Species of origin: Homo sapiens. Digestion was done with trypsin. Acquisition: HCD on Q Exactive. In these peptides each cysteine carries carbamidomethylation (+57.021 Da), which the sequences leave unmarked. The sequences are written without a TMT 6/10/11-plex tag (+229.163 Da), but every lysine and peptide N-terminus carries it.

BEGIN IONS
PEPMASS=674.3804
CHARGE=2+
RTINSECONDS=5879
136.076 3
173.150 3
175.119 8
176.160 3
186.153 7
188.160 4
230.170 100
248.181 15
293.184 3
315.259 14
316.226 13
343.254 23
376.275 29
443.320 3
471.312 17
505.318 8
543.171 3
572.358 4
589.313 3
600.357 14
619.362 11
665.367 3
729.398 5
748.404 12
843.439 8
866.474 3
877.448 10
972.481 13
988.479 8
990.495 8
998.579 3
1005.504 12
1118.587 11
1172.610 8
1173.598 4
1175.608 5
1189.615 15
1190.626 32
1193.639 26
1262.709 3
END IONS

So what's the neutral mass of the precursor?
1346.746 Da, which is the difference m/z − 1.00728 multiplied by 2.

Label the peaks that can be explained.
230.170,tag ion
315.259,a1
343.254,b1
376.275,y1
443.320,a2
471.312,b2
505.318,y2
572.358,a3
600.357,b3
619.362,y3
729.398,b4
748.404,y4
843.439,b5
877.448,y5
972.481,b6
988.479,y6-NH3
1005.504,y6

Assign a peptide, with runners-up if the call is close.
LQEENEK
P(correct): 99%

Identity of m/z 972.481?
m/z 972.481: b6, the first 6 residues (LQEENE), charge 1+.